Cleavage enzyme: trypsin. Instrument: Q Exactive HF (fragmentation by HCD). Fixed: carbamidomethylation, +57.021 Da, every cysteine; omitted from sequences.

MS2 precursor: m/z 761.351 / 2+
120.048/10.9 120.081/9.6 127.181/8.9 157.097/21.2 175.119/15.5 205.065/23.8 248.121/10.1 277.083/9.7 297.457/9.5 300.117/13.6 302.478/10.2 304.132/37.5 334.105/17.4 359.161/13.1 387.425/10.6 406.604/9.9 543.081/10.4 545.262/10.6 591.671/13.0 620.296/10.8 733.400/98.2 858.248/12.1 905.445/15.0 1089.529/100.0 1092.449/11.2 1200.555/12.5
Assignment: VGM(ox)EPSGDPFNSIR
Confidence in the match: 0.90
Molecular formula: C64H100N18O23S
Backbone bonds with an ion: 6 of 13
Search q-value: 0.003
Precursor neutral mass: 1520.687 Da
Order not fixed by the main ion series: V1-G2, P5-S6, G7-D8, P9-I13
What each peak is:
120.048/10.9[?] 120.081/9.6[Imm-F] 127.181/8.9[?] 157.097/21.2[b2] 175.119/15.5[y1] 205.065/23.8[int GM(ox)] 248.121/10.1[?] 277.083/9.7[int M(ox)E] 297.457/9.5[?] 300.117/13.6[?] 302.478/10.2[?] 304.132/37.5[b3] 334.105/17.4[int GM(ox)E] 359.161/13.1[?] 387.425/10.6[?] 406.604/9.9[?] 543.081/10.4[?] 545.262/10.6[y10^2+] 591.671/13.0[?] 620.296/10.8[?] 733.400/98.2[y6] 858.248/12.1[?] 905.445/15.0[y8] 1089.529/100.0[y10] 1092.449/11.2[?] 1200.555/12.5[y11-18]